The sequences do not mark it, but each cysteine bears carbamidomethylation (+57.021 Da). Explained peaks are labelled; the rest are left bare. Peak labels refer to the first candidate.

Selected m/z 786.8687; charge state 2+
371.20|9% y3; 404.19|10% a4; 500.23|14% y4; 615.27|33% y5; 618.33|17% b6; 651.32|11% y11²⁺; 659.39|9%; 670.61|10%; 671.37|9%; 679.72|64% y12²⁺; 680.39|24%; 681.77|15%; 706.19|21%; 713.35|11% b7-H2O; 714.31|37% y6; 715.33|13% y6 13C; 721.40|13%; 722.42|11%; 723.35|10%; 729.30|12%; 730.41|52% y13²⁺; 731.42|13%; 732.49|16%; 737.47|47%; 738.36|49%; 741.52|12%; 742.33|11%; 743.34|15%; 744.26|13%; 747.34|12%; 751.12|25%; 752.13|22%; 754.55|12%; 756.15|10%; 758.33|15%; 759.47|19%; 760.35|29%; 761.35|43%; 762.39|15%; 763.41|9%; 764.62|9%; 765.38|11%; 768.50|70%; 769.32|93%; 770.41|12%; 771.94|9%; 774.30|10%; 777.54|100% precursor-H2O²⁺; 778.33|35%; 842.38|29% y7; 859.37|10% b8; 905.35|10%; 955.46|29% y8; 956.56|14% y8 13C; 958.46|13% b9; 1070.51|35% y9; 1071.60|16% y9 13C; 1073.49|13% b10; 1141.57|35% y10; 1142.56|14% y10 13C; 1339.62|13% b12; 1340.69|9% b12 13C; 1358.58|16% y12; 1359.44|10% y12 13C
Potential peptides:
#1 ITGCADLQVDEHSK (99%)
Modified residues: only the fixed ones
Elemental formula: C64H105N19O25S
Monoisotopic mass: 1571.7250 Da
Bond coverage: 12 of 13
Protein: pyruvate, phosphate dikinase (CHLRE_17g734548v5, A0A2K3CR97)
Location: 550-563
Protein's organism: Chlamydomonas reinhardtii
Specificity: one end was not made by the enzyme

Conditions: The biological material was derived from Chlamydomonas reinhardtii. Conditions of this sample: run type: fraction series; material: whole cells; fraction: 50. Digestion protease: trypsin. Dissociation method: CID. Fragment tolerance: 0.5 m/z.